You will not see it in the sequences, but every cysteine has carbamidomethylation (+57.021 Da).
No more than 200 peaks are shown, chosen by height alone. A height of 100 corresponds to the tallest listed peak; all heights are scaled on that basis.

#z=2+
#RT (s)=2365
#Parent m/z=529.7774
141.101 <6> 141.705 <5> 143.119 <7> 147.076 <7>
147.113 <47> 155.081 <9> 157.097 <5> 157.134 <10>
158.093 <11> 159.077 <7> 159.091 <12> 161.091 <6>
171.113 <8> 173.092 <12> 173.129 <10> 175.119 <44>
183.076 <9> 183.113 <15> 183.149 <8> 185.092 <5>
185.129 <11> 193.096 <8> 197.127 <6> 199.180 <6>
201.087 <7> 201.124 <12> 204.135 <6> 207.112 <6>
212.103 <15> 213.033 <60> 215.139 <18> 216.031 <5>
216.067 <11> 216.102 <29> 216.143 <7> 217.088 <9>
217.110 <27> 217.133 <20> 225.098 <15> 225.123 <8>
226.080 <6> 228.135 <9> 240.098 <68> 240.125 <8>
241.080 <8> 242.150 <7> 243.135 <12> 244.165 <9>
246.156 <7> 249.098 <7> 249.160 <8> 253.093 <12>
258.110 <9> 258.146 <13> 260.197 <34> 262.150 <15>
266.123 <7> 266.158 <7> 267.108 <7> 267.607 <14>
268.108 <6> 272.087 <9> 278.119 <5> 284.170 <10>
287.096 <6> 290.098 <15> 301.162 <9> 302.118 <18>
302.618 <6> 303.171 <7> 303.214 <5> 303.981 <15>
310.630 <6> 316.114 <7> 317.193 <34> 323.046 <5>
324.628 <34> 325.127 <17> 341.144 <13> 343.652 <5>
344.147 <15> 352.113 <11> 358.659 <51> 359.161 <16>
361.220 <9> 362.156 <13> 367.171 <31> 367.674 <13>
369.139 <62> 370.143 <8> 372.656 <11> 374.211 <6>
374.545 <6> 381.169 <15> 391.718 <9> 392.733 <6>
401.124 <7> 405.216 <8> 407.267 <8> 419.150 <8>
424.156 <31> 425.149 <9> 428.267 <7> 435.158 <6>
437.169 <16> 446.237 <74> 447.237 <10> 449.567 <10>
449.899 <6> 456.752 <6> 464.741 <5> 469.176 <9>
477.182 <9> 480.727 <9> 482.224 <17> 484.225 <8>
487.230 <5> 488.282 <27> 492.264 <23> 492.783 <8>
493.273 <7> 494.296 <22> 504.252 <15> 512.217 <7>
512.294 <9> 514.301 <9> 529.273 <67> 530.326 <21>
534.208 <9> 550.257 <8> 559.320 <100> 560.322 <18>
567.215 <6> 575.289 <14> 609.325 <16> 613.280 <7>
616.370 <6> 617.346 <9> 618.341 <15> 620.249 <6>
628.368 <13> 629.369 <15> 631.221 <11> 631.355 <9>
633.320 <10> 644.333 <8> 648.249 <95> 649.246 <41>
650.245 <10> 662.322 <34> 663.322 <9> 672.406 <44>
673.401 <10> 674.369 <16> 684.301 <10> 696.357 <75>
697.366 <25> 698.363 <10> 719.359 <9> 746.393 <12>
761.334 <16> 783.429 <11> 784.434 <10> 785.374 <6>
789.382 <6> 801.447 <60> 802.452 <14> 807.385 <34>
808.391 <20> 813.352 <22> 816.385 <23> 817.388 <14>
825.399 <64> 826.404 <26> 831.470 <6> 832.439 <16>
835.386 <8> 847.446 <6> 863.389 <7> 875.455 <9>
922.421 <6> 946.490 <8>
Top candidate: EQELLEAAR [very strong]
PTMs: none
Theoretical neutral mass: 1057.5404 Da
Share of listed intensity explained: 21%
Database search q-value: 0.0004
From protein: Ankyrin repeat and SAM domain-containing protein 1A (ANKS1A, A0A3Q1MSQ6)
Protein's organism: Bos taurus
Observed mass: 1057.540 Da
Stretches of unproven order: E1-Q2
Ions assigned: 559.32 [y5] | 446.24 [y4] | 240.10 [b2-H2O] | 369.14 [b3-H2O] | 801.45 [y7] | 175.12 [y1] | 672.41 [y6] | 317.19 [y3] | 560.32 [y5 iso1] | 482.22 [b4-H2O] | 802.45 [y7 iso1] | 783.43 [y7-H2O] | 158.09 [y1-NH3] | 447.24 [y4 iso1] | 784.43 [y7-H2O iso1] | 258.11 [b2] | 241.08 [b2-NH3] | 370.14 [b3-H2O iso1] | 246.16 [y2]
Likely also present: SHHDGNIESDSFLK/3 at m/z 529.25, with 147.11 [y1] | 225.10 [b2] | 260.20 [y2] | 362.16 [b3] | 407.27 [y3] | 477.18 [b4] | 494.30 [y4] | 534.21 [b5] | 609.33 [y5] | 648.25 [b6] | 696.36 [y6] | 761.33 [b7] | 825.40 [y7]

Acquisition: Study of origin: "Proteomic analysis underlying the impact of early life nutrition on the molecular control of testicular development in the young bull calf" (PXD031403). Organism: Bos taurus. Digestion was done with trypsin. Recorded with HCD fragmentation (instrument: Q Exactive).